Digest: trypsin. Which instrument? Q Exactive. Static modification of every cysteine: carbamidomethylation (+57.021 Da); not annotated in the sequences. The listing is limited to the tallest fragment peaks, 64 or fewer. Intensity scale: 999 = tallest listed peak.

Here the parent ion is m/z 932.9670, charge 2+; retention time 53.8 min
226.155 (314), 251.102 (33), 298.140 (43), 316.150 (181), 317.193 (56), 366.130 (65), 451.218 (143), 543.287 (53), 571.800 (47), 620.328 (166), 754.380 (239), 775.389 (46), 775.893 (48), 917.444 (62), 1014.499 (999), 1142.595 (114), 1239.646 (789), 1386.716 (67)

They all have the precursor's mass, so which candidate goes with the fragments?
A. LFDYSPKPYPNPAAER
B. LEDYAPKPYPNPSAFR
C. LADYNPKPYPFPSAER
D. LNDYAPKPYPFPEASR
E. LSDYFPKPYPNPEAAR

LSDYFPKPYPNPEAAR, candidate E. For the b and y ions, the match counts are 8 for A, 1 for B, 0 for C, 0 for D and 12 for E.

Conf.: 0.99
Assignments: 317.19 = y3 +AAR | 543.29 = y5 +PE | 754.38 = y7 +PN | 917.44 = y8 +Y | 1014.50 = y9 +P | 1142.60 = y10 +K | 571.80 = y10++ | 1239.65 = y11 +P | 620.33 = y11++ | 1386.72 = y12 +F | 775.39 = y13++ +Y | 316.15 = b3 +LSD | 298.14 = b3-H2O | 226.16 = internal PK | 366.13 = internal SDY | 775.89 = y13++ isotope